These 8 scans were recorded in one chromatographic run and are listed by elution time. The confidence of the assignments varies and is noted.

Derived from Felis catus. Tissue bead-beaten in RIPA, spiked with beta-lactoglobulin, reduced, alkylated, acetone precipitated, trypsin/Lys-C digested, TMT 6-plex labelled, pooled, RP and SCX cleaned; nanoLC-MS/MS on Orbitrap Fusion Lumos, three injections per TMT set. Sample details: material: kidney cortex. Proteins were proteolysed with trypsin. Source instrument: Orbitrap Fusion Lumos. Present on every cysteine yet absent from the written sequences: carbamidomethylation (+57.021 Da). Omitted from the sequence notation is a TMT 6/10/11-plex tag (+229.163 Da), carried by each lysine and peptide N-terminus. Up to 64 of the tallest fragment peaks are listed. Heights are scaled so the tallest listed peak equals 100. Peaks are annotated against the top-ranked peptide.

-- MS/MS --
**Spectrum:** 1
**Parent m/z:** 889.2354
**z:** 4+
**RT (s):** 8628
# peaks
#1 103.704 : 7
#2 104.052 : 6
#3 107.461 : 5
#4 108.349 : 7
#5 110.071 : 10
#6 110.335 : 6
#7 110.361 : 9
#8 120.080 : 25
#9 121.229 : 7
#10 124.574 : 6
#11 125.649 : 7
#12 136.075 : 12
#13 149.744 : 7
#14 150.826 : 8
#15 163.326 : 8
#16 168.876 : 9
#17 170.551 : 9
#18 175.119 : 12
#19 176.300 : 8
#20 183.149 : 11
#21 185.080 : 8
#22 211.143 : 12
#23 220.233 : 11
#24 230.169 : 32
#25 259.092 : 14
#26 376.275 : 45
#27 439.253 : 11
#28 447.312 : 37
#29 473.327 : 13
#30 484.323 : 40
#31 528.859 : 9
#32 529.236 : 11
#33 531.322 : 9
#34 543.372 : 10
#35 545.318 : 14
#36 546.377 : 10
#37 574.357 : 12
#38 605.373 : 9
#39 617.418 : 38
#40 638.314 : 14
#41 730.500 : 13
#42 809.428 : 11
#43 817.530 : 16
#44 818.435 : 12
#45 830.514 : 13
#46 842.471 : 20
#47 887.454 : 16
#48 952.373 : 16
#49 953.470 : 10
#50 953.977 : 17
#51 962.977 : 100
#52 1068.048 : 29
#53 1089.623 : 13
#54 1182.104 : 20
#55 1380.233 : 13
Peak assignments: y1 (376.28) | y2 (447.31) | y3 (546.38) | y4 (617.42) | y5 (730.50) | y6 (817.53) | b3 (830.51) | b6 (1089.62) | b6 2+ (545.32) | b12 2+ (818.44) | b15 2+ (962.98) | b17 2+ (1068.05) | b19 2+ (1182.10) | b12-H2O 2+ (809.43) | b15-H2O 2+ (953.98) | PI-CO internal (183.15) | PI internal (211.14) | DPIL internal (439.25) | imm F (120.08) | intact tag (230.17)
Putative IDs:
1) KQDSTAPSSTSSSSDPILDFNISLAVAK	fairly high
Mods: only the fixed ones

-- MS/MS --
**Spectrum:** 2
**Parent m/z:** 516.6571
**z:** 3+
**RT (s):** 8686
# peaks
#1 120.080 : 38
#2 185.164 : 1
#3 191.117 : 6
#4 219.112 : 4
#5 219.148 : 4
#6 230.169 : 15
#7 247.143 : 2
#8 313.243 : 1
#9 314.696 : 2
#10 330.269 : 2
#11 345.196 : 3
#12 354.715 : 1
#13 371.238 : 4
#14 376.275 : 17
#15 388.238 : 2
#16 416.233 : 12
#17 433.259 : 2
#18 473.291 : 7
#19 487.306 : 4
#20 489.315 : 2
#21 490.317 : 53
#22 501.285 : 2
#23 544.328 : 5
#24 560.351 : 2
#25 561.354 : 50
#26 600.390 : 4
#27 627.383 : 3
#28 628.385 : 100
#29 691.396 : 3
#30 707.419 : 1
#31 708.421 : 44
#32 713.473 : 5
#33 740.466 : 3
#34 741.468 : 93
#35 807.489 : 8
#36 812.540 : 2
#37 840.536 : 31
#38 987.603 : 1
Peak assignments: y1 (376.28) | y2 (490.32) | y3 (561.35) | y4 (708.42) | y4 2+ (354.72) | y5 (807.49) | b1 (345.20) | b2 (416.23) | b4 (628.39) | b5 (741.47) | b6 (840.54) | b7 (987.60) | y2-NH3 (473.29) | y3-NH3 (544.33) | y4-NH3 (691.40) | a2 (388.24) | a3 (487.31) | a4 (600.39) | a5 (713.47) | a6 (812.54) | FA-CO internal (191.12) | FA internal (219.11) | VF-CO internal (219.15) | VF internal (247.14) | imm F (120.08) | intact tag (230.17)
Putative IDs:
1) DAVLLVFANK	high
Mods: only the fixed ones

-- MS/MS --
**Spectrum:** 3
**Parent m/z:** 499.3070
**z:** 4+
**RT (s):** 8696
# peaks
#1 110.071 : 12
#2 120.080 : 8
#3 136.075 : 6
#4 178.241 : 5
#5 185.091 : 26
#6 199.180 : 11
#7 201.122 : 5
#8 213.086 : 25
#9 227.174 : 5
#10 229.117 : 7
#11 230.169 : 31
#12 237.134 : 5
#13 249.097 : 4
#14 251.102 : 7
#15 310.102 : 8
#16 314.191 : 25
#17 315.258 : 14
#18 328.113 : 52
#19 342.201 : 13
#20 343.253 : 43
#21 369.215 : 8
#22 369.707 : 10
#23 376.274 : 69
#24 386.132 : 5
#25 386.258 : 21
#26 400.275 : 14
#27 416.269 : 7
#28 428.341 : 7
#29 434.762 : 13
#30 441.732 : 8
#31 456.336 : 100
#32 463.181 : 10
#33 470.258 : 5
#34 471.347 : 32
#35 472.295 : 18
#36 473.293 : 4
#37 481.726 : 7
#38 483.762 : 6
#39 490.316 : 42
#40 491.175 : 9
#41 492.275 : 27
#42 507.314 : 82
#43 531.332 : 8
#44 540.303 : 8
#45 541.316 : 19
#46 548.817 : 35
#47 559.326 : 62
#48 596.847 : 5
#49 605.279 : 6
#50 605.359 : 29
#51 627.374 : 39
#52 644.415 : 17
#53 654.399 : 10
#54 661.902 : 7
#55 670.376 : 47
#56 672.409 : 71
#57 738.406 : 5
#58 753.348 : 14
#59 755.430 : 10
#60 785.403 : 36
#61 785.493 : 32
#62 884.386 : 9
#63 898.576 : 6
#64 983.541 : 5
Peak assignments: y1 (376.27) | y2 (490.32) | y3 (627.37) | y3 2+ (314.19) | y4 (755.43) | y5 2+ (434.76) | y6 (983.54) | y6 2+ (492.28) | y7 2+ (548.82) | y8 2+ (605.36) | y9 2+ (661.90) | b1 (343.25) | b2 (472.30) | b3 (559.33) | b4 (672.41) | b5 (785.49) | b6 (898.58) | y2-NH3 (473.29) | y4-NH3 (738.41) | y4-NH3 2+ (369.71) | y6-NH3 2+ (483.76) | y7-NH3 2+ (540.30) | y8-NH3 2+ (596.85) | b3-H2O (541.32) | b4-H2O (654.40) | a1 (315.26) | a3 (531.33) | a4 (644.42) | LL-CO internal (199.18) | SL internal (201.12) | LL internal (227.17) | LD internal (229.12) | LLD internal (342.20) | LDLQ internal (470.26) | imm H (110.07) | intact tag (230.17)
Putative IDs:
1) LESLLLLDLQHNK	high
Mods: only the fixed ones

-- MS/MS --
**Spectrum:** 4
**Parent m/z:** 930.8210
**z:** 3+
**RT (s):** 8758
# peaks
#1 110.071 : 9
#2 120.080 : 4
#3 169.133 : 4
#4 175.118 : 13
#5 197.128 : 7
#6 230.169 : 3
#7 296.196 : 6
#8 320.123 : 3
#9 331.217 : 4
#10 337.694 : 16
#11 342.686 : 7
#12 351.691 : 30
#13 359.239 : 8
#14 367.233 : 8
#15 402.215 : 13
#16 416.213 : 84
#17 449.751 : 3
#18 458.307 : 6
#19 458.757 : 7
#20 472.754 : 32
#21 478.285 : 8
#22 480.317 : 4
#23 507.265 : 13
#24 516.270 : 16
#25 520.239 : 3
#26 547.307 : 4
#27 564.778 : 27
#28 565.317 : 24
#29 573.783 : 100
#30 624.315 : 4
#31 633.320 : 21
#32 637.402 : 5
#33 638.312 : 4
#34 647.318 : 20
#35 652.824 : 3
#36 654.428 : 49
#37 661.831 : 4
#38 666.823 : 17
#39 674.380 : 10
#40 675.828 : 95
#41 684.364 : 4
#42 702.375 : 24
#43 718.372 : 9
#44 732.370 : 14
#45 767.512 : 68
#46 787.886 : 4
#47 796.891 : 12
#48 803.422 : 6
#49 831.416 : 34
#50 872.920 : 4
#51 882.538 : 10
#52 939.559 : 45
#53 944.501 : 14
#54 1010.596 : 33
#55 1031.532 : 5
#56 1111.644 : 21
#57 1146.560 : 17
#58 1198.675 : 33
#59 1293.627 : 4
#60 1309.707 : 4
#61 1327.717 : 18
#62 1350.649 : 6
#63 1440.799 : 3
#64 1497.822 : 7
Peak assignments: y1 (175.12) | y3 (359.24) | y4 (458.31) | y6 (654.43) | y7 (767.51) | y8 (882.54) | y9 (939.56) | y10 (1010.60) | y11 (1111.64) | y12 (1198.68) | y13 (1327.72) | y14 (1440.80) | y15 (1497.82) | b1 (331.22) | b2 (478.29) | b3 (565.32) | b4 (702.38) | b4 2+ (351.69) | b5 (831.42) | b5 2+ (416.21) | b6 (944.50) | b6 2+ (472.75) | b7 (1031.53) | b7 2+ (516.27) | b8 (1146.56) | b8 2+ (573.78) | b9 (1293.63) | b9 2+ (647.32) | b10 (1350.65) | b10 2+ (675.83) | b11 2+ (732.37) | b12 2+ (796.89) | y6-NH3 (637.40) | y13-H2O (1309.71) | b3-H2O (547.31) | b4-H2O (684.36) | b4-H2O 2+ (342.69) | b7-H2O 2+ (507.27) | b8-H2O 2+ (564.78) | b9-H2O 2+ (638.31) | b10-H2O 2+ (666.82) | b12-H2O 2+ (787.89) | a4 (674.38) | a5 (803.42) | PV-CO internal (169.13) | PV internal (197.13) | PVV internal (296.20) | DFG internal (320.12) | PVVA internal (367.23) | PVVAI internal (480.32) | imm H (110.07) | imm F (120.08) | intact tag (230.17)
Putative IDs:
1) TFSHELSDFGLESTAGDIPVVAIR	high
Mods: only the fixed ones

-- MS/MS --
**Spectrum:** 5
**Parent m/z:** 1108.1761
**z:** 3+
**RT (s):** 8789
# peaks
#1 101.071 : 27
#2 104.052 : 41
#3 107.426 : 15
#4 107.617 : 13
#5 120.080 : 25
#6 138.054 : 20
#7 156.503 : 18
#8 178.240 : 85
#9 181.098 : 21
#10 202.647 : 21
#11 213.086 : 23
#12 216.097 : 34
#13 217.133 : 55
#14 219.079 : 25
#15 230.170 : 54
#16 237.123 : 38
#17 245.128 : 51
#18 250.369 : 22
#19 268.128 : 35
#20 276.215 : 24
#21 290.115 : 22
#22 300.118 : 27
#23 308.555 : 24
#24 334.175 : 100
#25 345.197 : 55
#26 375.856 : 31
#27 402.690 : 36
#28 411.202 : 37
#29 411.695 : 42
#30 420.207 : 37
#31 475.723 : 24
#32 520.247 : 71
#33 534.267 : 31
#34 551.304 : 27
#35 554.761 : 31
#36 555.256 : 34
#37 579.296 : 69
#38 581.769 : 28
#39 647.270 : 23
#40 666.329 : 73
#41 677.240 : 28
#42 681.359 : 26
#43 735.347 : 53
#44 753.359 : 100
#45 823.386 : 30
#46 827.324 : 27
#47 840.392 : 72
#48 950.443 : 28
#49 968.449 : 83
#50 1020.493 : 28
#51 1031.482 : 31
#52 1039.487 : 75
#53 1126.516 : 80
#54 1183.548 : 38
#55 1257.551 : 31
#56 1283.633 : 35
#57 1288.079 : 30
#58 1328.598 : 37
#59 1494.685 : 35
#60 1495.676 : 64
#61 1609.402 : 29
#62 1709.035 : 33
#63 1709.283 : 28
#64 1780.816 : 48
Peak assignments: y2 (237.12) | y3 (334.18) | y9 (1020.49) | y10 (1183.55) | y13 (1494.69) | b1 (345.20) | b3 (579.30) | b4 (666.33) | b5 (753.36) | b6 (840.39) | b7 (968.45) | b8 (1039.49) | b9 (1126.52) | b10 (1257.55) | b11 (1328.60) | b5-H2O (735.35) | b7-H2O (950.44) | a3 (551.30) | PD internal (213.09) | SQ internal (216.10) | PF-CO internal (217.13) | SM internal (219.08) | PF internal (245.13) | ASM internal (290.12) | SPD internal (300.12) | DVYR internal (534.27) | imm Q (101.07) | imm M (104.05) | imm F (120.08) | intact tag (230.17)
Putative IDs:
1) DSFSSSQASMASQPTSPDVYRDPFGNPFA	high
Mods: only the fixed ones

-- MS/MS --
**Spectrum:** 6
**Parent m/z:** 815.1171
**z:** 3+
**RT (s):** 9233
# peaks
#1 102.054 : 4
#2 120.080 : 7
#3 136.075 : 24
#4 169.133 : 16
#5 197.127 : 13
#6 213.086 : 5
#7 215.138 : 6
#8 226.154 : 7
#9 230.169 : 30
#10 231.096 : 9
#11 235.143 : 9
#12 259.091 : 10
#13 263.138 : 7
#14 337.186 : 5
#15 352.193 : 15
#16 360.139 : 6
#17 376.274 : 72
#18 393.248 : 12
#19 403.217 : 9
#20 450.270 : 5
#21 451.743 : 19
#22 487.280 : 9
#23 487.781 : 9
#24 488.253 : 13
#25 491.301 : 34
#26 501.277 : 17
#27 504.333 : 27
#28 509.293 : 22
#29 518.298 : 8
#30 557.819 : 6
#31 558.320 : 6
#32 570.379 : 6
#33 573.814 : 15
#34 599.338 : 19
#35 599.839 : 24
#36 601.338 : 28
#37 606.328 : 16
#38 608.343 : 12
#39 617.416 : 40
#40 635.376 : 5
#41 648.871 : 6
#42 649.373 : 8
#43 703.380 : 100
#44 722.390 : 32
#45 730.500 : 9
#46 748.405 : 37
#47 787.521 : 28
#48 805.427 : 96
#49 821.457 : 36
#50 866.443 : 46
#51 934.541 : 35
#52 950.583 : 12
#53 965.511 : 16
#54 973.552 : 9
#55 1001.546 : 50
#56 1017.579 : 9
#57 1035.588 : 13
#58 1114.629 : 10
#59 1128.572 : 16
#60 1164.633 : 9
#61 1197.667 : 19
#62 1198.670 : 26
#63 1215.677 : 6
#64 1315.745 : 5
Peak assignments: y1 (376.27) | y2 (504.33) | y3 (617.42) | y4 (730.50) | y5 (787.52) | y6 (950.58) | b4 (722.39) | b5 (821.46) | b6 (934.54) | b7 (1035.59) | b8 (1164.63) | b7-H2O (1017.58) | TEE internal (360.14) | imm E (102.05) | imm Y (136.08) | intact tag (230.17)
Putative IDs:
1) YITDVLTEEEAYGILQK	high
Mods: only the fixed ones
Likely also present: EEIFGPVLTVYVYPDDK, 3+, precursor 814.78. Ions: b2 (488.25) | y2 (491.30) | b3 (601.34) | y3 (606.33) | y4 (703.38) | b4 (748.41) | b5 (805.43) | y5 (866.44) | y6 (965.51) | b7 (1001.55) | b8 (1114.63) | y7 (1128.57) | b9 (1215.68)

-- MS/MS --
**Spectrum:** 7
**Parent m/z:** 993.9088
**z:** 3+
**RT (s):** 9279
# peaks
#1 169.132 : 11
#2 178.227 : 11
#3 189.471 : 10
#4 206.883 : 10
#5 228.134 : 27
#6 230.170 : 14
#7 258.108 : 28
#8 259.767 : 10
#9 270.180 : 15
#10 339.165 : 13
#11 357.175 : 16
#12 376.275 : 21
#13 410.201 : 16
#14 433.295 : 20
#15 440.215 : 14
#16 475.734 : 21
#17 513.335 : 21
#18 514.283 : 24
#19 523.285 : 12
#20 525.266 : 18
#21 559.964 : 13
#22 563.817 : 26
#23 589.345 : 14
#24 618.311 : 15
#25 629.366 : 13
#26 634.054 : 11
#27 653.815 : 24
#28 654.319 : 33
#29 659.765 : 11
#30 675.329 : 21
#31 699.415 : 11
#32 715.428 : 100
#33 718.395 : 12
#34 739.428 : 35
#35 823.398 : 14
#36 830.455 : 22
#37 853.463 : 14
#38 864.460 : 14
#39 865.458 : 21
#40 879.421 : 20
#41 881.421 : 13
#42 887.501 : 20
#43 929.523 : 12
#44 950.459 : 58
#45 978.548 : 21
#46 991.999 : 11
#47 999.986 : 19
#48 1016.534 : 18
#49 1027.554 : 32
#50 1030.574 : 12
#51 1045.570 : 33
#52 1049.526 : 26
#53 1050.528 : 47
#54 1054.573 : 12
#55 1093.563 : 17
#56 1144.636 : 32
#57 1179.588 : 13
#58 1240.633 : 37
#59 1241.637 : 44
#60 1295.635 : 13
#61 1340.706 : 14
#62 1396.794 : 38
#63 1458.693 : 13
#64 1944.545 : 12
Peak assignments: y1 (376.28) | y2 (433.30) | y5 (715.43) | y6 (830.46) | y7 (929.52) | y8 (1030.57) | y12 (1396.79) | b6 (887.50) | b8 (1045.57) | b9 (1144.64) | y9-NH3 2+ (563.82) | b8-H2O (1027.55) | VLG internal (270.18) | intact tag (230.17)
Putative IDs:
1) TLITNDGTVLGVGIPVGITVDPANGK	fairly high
Mods: only the fixed ones

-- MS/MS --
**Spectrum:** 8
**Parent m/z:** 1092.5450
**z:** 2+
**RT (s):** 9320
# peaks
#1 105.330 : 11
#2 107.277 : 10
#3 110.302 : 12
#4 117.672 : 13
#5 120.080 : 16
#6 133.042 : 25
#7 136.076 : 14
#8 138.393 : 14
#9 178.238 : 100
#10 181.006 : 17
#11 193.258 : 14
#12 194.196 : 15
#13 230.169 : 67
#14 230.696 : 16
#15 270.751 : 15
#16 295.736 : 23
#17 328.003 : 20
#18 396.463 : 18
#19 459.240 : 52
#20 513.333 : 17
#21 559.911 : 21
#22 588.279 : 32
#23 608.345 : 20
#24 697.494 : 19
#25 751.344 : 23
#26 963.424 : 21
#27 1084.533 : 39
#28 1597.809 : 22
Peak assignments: b2 (459.24) | b3 (588.28) | b4 (751.34) | b6-H2O (963.42) | imm F (120.08) | imm Y (136.08) | intact tag (230.17)
Putative IDs:
1) NDEYETLFNMVVEVPR	low